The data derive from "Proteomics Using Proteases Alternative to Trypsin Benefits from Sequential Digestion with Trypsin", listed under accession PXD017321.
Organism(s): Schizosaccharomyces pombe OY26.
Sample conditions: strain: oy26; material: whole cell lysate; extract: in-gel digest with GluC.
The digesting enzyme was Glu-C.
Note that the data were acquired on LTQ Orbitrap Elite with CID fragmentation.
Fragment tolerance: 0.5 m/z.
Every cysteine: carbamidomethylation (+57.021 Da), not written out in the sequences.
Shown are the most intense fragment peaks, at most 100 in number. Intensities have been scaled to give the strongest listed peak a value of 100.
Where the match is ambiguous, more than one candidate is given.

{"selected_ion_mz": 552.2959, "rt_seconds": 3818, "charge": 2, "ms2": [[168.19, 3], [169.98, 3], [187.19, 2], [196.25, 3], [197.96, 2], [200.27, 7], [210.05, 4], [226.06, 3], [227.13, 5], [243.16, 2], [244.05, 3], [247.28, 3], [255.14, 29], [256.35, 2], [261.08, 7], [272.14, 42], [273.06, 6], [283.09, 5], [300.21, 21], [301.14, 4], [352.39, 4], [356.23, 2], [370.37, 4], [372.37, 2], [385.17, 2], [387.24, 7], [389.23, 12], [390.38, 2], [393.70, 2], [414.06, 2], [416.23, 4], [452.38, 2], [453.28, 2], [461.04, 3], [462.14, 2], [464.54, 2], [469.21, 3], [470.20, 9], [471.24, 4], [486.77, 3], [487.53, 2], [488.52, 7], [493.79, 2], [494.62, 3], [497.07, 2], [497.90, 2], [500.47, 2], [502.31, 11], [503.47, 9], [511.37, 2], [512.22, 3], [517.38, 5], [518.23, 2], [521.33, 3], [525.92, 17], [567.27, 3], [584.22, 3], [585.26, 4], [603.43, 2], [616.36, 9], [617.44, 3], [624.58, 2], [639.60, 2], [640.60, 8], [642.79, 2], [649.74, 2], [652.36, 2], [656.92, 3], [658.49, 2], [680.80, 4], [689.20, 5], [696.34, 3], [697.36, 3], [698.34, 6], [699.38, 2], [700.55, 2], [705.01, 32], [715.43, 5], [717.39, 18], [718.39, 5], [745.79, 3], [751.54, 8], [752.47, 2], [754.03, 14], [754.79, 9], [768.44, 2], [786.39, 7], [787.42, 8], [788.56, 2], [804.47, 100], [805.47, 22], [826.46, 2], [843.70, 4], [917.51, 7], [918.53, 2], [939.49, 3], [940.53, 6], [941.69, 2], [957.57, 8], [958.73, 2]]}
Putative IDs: {"WLSTNLKNQ": 0.99}
Mods: none | Precursor mass error: +0.1 ppm | Share of listed intensity explained: 51% | Cleavages seen: 8 of 8 | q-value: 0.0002 | Taxon: Schizosaccharomyces pombe | Residues whose order the peaks leave open: none
Marked peaks: y2-H2O 243.16; y2 261.08; a2 272.14; b2 300.21; b3 387.24; y3 389.23; y3 isotope 390.38; b4-H2O 470.20; y4 502.31; b5-NH3 585.26; y5 616.36; y5 isotope 617.44; b6-NH3 698.34; b6 715.43; y6 717.39; y6 isotope 718.39; y7-H2O 786.39; y7-NH3 787.42; y7-NH3 isotope 788.56; y7 804.47; y7 isotope 805.47; b7-NH3 826.46; y8 917.51; y8 isotope 918.53; b8-H2O 939.49; b8-NH3 940.53; b8-NH3 isotope 941.69; b8 957.57; b8 isotope 958.73